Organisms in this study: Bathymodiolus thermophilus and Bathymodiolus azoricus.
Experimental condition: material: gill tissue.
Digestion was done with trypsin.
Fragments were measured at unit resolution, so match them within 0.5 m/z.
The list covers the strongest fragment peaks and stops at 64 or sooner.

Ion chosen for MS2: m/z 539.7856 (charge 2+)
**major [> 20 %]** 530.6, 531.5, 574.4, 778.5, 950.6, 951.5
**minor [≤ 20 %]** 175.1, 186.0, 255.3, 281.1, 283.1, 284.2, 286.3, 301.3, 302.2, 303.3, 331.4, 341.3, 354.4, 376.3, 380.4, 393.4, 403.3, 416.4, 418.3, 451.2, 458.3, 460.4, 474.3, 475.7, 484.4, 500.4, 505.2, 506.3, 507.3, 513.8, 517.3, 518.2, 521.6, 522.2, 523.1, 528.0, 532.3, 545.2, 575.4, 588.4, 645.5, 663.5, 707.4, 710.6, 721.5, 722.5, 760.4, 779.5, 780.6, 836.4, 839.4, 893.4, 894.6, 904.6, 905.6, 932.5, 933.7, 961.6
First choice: KGDGFGTIQR
Match confidence: confident, 99%
Theoretical neutral mass: 1077.5567 Da
Explained intensity: 55%
Residues the ladder does not order: none
Assignments:
y1: 175.1
b3-H2O: 283.1
y2-NH3: 286.3
b3: 301.3
y2: 303.3
b4-NH3: 341.3
y3: 416.4
y4-NH3: 500.4
b5: 505.2
y4: 517.3
p-H2O^2+: 530.6
b6-NH3: 545.2
y5: 574.4
y5 M+1: 575.4
b7-H2O: 645.5
b7: 663.5
y6: 721.5
y6 M+1: 722.5
y7: 778.5
y7 M+1: 779.5
y8: 893.4
y8 M+1: 894.6
b9: 904.6
b9 M+1: 905.6
y9-H2O: 932.5
y9: 950.6
y9 M+1: 951.5